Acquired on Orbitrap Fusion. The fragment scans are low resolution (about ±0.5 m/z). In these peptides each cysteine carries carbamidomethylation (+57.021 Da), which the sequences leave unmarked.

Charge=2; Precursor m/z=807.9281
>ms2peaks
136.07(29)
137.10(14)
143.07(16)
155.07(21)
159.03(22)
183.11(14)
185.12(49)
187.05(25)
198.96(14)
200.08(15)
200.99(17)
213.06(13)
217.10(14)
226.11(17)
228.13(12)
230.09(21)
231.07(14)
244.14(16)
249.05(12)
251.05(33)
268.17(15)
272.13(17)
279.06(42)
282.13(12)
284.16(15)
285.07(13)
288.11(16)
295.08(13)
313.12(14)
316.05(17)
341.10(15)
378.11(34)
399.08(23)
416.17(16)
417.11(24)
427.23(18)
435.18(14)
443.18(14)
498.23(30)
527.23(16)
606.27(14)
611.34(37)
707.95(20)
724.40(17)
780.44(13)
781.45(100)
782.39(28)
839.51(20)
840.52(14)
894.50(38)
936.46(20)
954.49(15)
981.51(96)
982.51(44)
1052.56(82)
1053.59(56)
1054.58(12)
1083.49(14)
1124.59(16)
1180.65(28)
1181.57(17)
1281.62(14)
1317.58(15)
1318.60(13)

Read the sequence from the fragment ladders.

Since the precursor at m/z 807.9281 has charge 2+, its neutral mass is 1613.842 Da.

From a start of water plus a proton (19.018), the y ions read from the C-terminal end:
y? 185.12: +166.10 = an unresolved gap
y? 313.12: +128.00 = K/Q
y? 427.23: +114.11 = N
y? 498.23: +71.00 = A
y? 611.34: +113.11 = L/I
y? 724.40: +113.06 = L/I
y? 781.45: +57.05 = G
y? 894.50: +113.05 = L/I
y? 981.51: +87.01 = S
y? 1052.56: +71.05 = A
y? 1180.65: +128.09 = K/Q
y? 1281.62: +100.97 = T
Remaining mass between the last y ion and MH+: 333.23 = tentatively F + W, or M(+15.99) + W, order unknown

b series, N-terminal residue first, counted from a proton (1.007):
b? 187.05: +186.04 = tentatively W, or A + D, or E + G, or S + V, order unknown
b? 435.18: +248.13 = tentatively F + T, or M(+15.99) + T, order unknown

Across the two ladders, b 187.05 to the complement of y 1281.62: 147.19 = F

That gives [gap 186.04]FT(K/Q)ASLGLLAN(K/Q)[gap 166.10]; these steps do not settle the rest. Each L may be isoleucine.

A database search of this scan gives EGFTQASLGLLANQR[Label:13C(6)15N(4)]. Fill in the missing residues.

The gap of 186.04 is EG, calculated 186.064.
The gap of 166.10 is R[Label:13C(6)15N(4)], calculated 166.109.
Its calculated mass is 1613.840 Da, and the precursor gives 1613.842.

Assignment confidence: confident
Interpreted peaks: 159.03 -> a2; 185.12 -> y1; 187.05 -> b2; 295.08 -> y2-18; 313.12 -> y2; 316.05 -> b3-18; 417.11 -> b4-18; 427.23 -> y3; 435.18 -> b4; 498.23 -> y4; 606.27 -> a6; 611.34 -> y5; 724.40 -> y6; 781.45 -> y7; 782.39 -> y7 M+1; 894.50 -> y8; 981.51 -> y9; 982.51 -> y9 M+1; 1052.56 -> y10; 1053.59 -> y10 M+1; 1180.65 -> y11; 1181.57 -> y11 M+1; 1281.62 -> y12